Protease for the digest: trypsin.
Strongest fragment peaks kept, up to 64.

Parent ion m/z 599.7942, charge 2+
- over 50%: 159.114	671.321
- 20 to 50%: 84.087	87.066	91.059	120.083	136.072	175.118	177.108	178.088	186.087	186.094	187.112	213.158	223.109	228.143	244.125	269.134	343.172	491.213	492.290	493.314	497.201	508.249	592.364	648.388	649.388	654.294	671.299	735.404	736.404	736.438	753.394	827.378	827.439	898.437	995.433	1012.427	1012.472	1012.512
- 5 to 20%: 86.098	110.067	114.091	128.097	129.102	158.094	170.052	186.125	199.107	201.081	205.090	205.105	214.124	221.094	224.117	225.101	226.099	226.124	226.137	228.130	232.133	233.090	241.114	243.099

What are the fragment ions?
mz,ion
159.11,a(2)
671.32,y(5)
827.38,y(7)
898.44,y(8)
120.08,immonium F
187.11,b(2)
1012.47,y(9)
175.12,y(1)
491.21,y(4)-NH3
497.20,internal YGFE
508.25,y(4)
654.29,y(5)-NH3
995.43,y(9)-NH3
158.09,y(1)-NH3
228.13,internal AGV

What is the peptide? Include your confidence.
SVNAGVYGFER
Reliability: 99%